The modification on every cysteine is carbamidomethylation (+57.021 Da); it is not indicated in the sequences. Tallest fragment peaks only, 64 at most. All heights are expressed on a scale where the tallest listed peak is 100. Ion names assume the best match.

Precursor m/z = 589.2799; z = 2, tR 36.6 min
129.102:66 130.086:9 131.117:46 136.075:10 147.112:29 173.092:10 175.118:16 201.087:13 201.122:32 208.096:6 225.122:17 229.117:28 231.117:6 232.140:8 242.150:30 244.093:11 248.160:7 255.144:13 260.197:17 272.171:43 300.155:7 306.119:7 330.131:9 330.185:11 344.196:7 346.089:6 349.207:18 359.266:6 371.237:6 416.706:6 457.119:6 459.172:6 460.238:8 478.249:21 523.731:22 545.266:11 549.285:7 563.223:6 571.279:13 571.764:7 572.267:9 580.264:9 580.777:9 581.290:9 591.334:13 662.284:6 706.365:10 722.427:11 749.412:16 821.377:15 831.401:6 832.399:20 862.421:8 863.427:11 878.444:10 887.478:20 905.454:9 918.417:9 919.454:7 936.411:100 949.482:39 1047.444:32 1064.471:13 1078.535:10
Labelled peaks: y8 at 936.411, y1-H2O at 129.102, y9-NH3 at 1047.444, b2 at 242.150, y1 at 147.112, y9-H2O²⁺ at 523.731, y4 at 478.249, y3 at 349.207, b2-NH3 at 225.122, y5 at 591.334, y9 at 1064.471, y6 at 706.365, y1-NH3 at 130.086, y4-H2O at 460.238, y2 at 248.160, internal DDD at 346.089, internal DDDI at 459.172
Shortlist:
  LQDDDIETTK (confidence 99%)
Mods: none; Source protein: Nuclear pore complex protein Nup85 (Nup85, A0A9J7GBW9); Residues: 623-632; Protein's organism: Cricetulus griseus; Stretches of unproven order: none
Likely co-fragmented peptide: VEAETVDSTVK (2+), giving b2 at 229.117, b3 at 300.155, y5 at 549.285, y8 at 878.444, y9 at 949.482

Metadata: The material is from Cricetulus griseus. Conditions of this sample: strain: CHO-K1 (monoclonal antibody producing); material: cells; medium: SFM-II; treatment: temperature shift to 31 °C. Proteins were proteolysed with trypsin. MS instrument: Orbitrap Eclipse | fragmentation: HCD.